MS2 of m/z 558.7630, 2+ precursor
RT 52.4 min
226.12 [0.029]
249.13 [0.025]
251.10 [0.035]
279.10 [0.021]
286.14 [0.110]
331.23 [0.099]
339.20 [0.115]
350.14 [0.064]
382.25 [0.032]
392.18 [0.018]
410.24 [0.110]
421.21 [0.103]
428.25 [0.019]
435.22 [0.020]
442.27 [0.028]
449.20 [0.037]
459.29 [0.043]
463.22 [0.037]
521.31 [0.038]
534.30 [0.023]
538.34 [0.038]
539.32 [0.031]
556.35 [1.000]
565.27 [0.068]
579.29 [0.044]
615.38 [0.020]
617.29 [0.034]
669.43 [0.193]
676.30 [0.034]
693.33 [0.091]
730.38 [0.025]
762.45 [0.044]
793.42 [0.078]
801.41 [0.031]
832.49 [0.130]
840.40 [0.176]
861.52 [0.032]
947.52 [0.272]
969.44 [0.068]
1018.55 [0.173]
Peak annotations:
249.13: a2
565.27: y4
676.30: y5-NH3
693.33: y5
840.40: y6
969.44: y7
Peptide: FEFQNFER [0.90]
Formula: C52H69N13O15; Theoretical neutral mass: 1115.5036 Da; Mass error: +7.0 ppm; Explained intensity: 13%; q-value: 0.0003; Protein match: Mitofusin-2 (MFN2, O95140); Position in protein: 336-343; Cleavage: one end was not made by the enzyme

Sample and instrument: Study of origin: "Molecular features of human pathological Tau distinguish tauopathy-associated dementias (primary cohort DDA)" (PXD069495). The sample under study is from Homo sapiens. The digest was prepared with trypsin. Instrument | timsTOF Pro.